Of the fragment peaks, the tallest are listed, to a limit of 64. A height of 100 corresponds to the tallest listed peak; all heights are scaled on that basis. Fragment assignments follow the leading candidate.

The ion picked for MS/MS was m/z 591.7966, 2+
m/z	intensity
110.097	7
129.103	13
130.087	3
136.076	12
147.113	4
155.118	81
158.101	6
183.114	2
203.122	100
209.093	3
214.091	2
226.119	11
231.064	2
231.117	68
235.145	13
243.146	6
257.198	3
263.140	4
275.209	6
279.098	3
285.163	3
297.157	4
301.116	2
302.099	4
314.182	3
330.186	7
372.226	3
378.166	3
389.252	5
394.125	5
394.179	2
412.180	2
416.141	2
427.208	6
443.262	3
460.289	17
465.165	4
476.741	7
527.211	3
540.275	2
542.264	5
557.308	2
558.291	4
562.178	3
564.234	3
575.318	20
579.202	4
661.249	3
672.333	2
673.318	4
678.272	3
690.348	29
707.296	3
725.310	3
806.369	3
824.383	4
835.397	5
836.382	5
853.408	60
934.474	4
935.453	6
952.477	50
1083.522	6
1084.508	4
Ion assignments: 147.113 y1; 275.209 y2; 389.252 y3; 460.289 y4; 575.318 y5; 690.348 y6; 853.408 y7; 427.208 y7++; 952.477 y8; 476.741 y8++; 1083.522 y9; 542.264 y9++; 231.117 b2; 330.186 b3; 129.103 y1-H2O; 130.087 y1-NH3; 257.198 y2-H2O; 372.226 y3-NH3; 443.262 y4-NH3; 557.308 y5-H2O; 558.291 y5-NH3; 672.333 y6-H2O; 673.318 y6-NH3; 835.397 y7-H2O; 836.382 y7-NH3; 934.474 y8-H2O; 935.453 y8-NH3; 203.122 a2; 231.064 internal DD; 235.145 internal VY-CO; 243.146 internal NK; 263.140 internal VY; 279.098 internal YD; 301.116 internal DAN; 302.099 internal DDA; 314.182 internal ANK; 378.166 internal VYD; 394.125 internal YDD; 394.179 internal MVY; 416.141 internal DDAN; 465.165 internal YDDA; 136.076 imm Y
Interpretation: VMVYDDANKK
Confidence in the match: near certain
Modifications: none
Elemental formula: C51H83N13O17S
Calculated monoisotopic mass: 1181.5751 Da
Intensity explained: 76%
Backbone bonds with an ion: 9 of 9
Protein match: Protein enabled homolog (ENAH, Q8N8S7)
Organism: Homo sapiens
Residues whose order the peaks leave open: none

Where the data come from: Sample origin: Homo sapiens. Fragmentation type: HCD.